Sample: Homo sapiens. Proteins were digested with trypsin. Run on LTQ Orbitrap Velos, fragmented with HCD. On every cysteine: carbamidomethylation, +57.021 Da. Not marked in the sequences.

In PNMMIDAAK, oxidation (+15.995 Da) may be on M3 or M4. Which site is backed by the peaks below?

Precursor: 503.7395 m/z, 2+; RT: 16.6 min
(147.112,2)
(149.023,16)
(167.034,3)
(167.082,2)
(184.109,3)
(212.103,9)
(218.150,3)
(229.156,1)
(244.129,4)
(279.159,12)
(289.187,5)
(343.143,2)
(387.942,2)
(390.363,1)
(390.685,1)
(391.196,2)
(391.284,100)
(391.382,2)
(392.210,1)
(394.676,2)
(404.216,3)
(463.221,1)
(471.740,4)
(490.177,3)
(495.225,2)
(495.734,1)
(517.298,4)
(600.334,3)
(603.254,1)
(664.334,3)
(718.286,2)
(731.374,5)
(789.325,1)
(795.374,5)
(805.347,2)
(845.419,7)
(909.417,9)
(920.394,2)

The modification is placed on M4, which gives PNMM[+15.9949]IDAAK. With the modification on M4 there is a fit to b3 at 343.143 and y6 at 664.334; with it on M3 there is not.

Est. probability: 0.99
Assignments: b2 at 212.10; y8 at 909.42; y8-CH4SO at 845.42; y3 at 289.19; y7 at 795.37; y7-CH4SO at 731.37; y5 at 517.30; p-CH4SO^2 at 471.74; y4 at 404.22; y6 at 664.33; b4 at 490.18; a2 at 184.11; y2 at 218.15; y6-CH4SO at 600.33; b3 at 343.14; y1 at 147.11; p-NH3^2 at 495.23; b6 at 718.29; b7 at 789.33